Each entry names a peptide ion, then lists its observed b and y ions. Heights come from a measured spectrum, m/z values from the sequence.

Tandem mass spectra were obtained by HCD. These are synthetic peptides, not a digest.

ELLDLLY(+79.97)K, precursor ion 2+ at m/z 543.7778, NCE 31
147.113   6 y1
243.134   35 b2
308.659   1 y4^2+
356.218   2 b3
390.142   69 y2
422.714   4 y6^2+
471.245   4 b4
503.227   63 y3
616.311   69 y4
731.338   100 y5
844.422   67 y6
957.506   3 y7

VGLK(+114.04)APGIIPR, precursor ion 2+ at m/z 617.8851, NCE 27
157.097   2 b2
175.119   8 y1
270.181   3 b3
272.172   20 y2
385.256   14 y3
483.298   23 y8^2+
512.319   22 b4
539.840   23 y9^2+
555.361   6 y5
568.351   14 y10^2+
583.356   35 b5
652.414   100 y6
723.451   64 y7
850.515   7 b8
963.599   8 b9
965.589   13 y8
1135.695   2 y10

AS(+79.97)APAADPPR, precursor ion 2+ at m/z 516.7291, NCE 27
175.119   2 y1
362.193   100 y7^2+
369.224   87 y3
397.711   3 y8^2+
484.251   11 y4
555.289   14 y5
626.326   13 y6
723.378   42 y7
794.416   2 y8

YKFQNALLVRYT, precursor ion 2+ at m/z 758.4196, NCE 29
283.129   4 y2
292.166   77 b2
433.232   2 b7^2+
439.234   82 b3
538.298   28 y4
539.308   6 b9^2+
567.293   7 b4
612.840   2 y10^2+
617.359   17 b10^2+
651.382   35 y5
676.888   43 y11^2+
681.336   4 b5
698.890   10 b11^2+
752.373   5 b6
764.466   35 y6
835.504   28 y7
865.457   5 b7
949.547   44 y8
978.541   5 b8
1077.609   49 b9
1224.674   100 y10

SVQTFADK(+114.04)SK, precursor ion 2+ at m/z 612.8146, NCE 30
147.113   8 y1
187.108   38 b2
234.145   9 y2
315.166   22 b3
405.211   7 y6^2+
416.214   9 b4
476.283   21 y3
519.764   14 y8^2+
591.310   33 y4
662.347   63 y5
809.415   67 y6
910.463   100 y7
1038.521   29 y8

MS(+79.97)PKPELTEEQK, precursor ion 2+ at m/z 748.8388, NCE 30
147.113   9 y1
275.171   13 y2
299.046   4 b2
404.214   5 y3
487.245   5 y8^2+
524.194   4 b4
533.257   4 y4
551.293   3 y9^2+
599.819   31 y10^2+
634.304   11 y5
683.319   5 y11^2+
747.388   5 y6
973.484   100 y8
1101.579   6 y9
1198.631   6 y10
1222.506   2 b10
1350.565   2 b11

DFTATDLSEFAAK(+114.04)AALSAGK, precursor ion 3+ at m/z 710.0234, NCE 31
147.113   13 y1
204.134   28 y2
263.103   95 b2
275.171   24 y3
362.203   66 y4
364.150   53 b3
430.253   16 y8^2+
435.187   7 b4
465.772   31 y9^2+
475.287   34 y5
501.291   18 y10^2+
536.235   8 b5
546.325   51 y6
574.825   23 y11^2+
617.362   82 y7
639.346   7 y12^2+
682.862   33 y13^2+
739.404   24 y14^2+
764.346   11 b7
796.918   32 y15^2+
847.441   89 y16^2+
859.500   53 y8
882.960   70 y17^2+
930.537   74 y9
933.484   100 y18^2+
1001.574   77 y10
1148.642   44 y11
1277.685   19 y12
1364.717   33 y13

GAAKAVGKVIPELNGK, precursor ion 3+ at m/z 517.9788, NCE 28
129.066   5 b2
147.113   3 y1
200.103   2 b3
204.134   2 y2
318.177   4 y3
328.198   2 b4
329.182   32 y6^2+
342.214   5 b8^2+
385.724   8 y7^2+
391.748   26 b9^2+
399.235   5 b5
431.261   6 y4
448.290   36 b10^2+
498.303   12 b6
499.306   4 y9^2+
527.816   2 y10^2+
555.325   5 b7
560.304   4 y5
561.338   2 b12^2+
577.351   2 y11^2+
612.869   9 y12^2+
657.357   100 y6
676.917   3 y13^2+
683.420   12 b8
712.435   5 y14^2+
770.441   11 y7
782.488   9 b9
869.509   4 y8
895.572   4 b10

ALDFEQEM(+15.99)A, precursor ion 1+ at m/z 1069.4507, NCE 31
185.128   20 b2
237.090   43 y2
300.155   100 b3
366.133   24 y3
447.224   35 b4
494.192   27 y4
576.266   41 b5
704.325   15 b6
833.368   32 b7

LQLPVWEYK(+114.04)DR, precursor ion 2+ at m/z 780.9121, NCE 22
242.150   56 b2
290.146   3 y2
355.234   38 b3
551.355   4 b5
603.799   30 y8^2+
660.341   48 y9^2+
695.347   4 y4
724.370   3 y10^2+
737.434   5 b6
824.390   9 y5
1010.469   15 y6
1109.537   4 y7
1206.590   100 y8
1319.674   22 y9

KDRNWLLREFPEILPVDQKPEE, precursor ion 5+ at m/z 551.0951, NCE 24
148.060   13 y1
315.658   1 y5^2+
373.172   7 y6^2+
374.156   7 y3
471.232   42 y8^2+
502.251   8 y4
527.774   3 y9^2+
528.948   35 b12^3+
566.642   69 b13^3+
604.337   56 b14^3+
630.309   12 y5
636.688   5 b15^3+
669.711   2 b16^3+
679.870   2 b10^2+
745.336   48 y6
792.918   72 b12^2+
844.405   7 y7
849.460   100 b13^2+
906.002   16 b14^2+
941.457   12 y8

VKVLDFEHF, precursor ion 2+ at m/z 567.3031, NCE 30
166.086   3 y1
228.171   47 b2
303.145   45 y2
327.239   25 b3
432.188   9 y3
440.323   2 b4
484.764   8 b8^2+
517.769   47 y8^2+
555.350   4 b5
579.256   16 y4
694.283   25 y5
807.367   52 y6
831.461   3 b7
906.436   100 y7
968.520   2 b8
1034.531   4 y8